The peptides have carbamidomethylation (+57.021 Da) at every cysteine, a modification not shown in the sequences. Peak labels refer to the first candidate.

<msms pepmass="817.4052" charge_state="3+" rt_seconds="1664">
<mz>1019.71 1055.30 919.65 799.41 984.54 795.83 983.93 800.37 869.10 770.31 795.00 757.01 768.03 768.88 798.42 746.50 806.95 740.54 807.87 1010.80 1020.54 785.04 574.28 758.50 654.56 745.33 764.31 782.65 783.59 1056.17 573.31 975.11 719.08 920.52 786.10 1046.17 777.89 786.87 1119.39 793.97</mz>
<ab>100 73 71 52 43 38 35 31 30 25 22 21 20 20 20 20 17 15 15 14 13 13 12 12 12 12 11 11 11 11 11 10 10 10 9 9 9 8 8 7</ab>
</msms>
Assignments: y12++ (654.56) | y13++ (719.08) | y17++ (869.10) | y18++ (919.65) | y19++ (983.93) | y20++ (1019.71) | y21++ (1055.30) | y22++ (1119.39) | y23+++ (770.31) | y24+++ (793.97)
Candidate: AAAQAAETDGGAEPAAEEPEKPVLK - 90%
Monoisotopic mass: 2449.1973 Da
Intensity explained: 41%
Backbone bonds with an ion: 10 of 24
Protein's organism: Chlamydomonas reinhardtii
Precursor neutral mass: 2449.194 Da

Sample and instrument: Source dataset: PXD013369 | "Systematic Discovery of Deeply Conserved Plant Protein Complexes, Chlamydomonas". Organism(s): Chlamydomonas reinhardtii. Conditions of this sample: run type: fraction series; material: whole cells; fraction: 50. Proteins were proteolysed with trypsin. Fragmentation mode: CID. Low-resolution MS/MS; allow 0.5 m/z on fragment masses.